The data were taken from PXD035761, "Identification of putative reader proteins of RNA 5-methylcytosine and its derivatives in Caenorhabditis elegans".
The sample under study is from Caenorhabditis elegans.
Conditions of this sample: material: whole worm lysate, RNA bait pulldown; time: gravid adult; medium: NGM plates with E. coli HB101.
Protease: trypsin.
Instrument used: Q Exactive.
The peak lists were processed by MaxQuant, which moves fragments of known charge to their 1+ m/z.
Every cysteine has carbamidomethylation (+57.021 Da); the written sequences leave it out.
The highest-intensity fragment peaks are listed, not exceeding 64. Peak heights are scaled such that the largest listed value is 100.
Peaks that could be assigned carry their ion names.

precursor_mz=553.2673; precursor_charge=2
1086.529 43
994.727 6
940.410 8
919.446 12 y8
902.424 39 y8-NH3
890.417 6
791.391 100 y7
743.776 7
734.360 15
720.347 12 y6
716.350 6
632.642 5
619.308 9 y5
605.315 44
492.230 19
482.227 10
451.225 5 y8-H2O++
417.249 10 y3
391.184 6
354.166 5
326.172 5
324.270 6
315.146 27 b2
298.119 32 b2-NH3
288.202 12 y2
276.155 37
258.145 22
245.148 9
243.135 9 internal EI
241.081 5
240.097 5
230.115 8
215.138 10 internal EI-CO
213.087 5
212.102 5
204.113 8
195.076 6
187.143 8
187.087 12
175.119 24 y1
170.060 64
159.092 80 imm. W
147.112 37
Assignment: WQATSDEIR [almost certain]
Chemical formula: C47H72N14O17
Matched intensity: 47%
Backbone bonds with an ion: 7 of 8
Protein: DnaJ homolog subfamily C member 2 (dnj-11, Q94216)
Location: 110-118
Stretches of unproven order: S5-D6